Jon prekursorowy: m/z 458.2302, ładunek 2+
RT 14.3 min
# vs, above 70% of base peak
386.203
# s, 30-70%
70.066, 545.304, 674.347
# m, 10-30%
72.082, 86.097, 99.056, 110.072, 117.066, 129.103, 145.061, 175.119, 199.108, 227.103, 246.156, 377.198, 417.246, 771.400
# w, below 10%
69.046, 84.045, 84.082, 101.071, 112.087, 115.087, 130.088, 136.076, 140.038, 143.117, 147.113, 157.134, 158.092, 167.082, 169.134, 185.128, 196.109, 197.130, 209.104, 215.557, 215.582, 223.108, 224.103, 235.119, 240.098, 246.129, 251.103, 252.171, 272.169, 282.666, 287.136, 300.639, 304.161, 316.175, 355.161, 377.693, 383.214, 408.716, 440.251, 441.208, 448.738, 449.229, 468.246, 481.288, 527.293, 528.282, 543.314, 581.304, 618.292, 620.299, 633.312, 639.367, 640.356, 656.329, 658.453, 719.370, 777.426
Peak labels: 175.119 y1, 304.161 y2, 417.246 y3, 545.304 y4, 674.347 y5, 771.400 y6, 386.203 y6++, 145.061 b2, 158.092 y1-NH3, 287.136 y2-NH3, 527.293 y4-H2O, 528.282 y4-NH3, 377.198 y6-H2O++, 377.693 y6-NH3++, 224.103 b3-H2O, 117.066 a2, 449.229 parent-H2O++, 199.108 int PE-CO, 227.103 int PE, 355.161 int PEQ, 468.246 int PEQI, 70.066 P immonium, 84.045 E-H2O immonium, 86.097 L/I immonium, 101.071 Q immonium, 112.087 R-NH3 immonium
Assignment: GSPEQIER
P(correct): 99%
Elemental formula: C37H62N12O15; Matched intensity: 70%; Cleavages seen: 6 of 7; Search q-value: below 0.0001; Protein's organism: Frankia alni; Residues whose order the peaks leave open: G1-S2

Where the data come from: The sample originates from Frankia alni ACN14a. Recorded for this sample: strain: ACN14a. Peptides were generated by digestion with trypsin. MS/MS acquired on Q Exactive.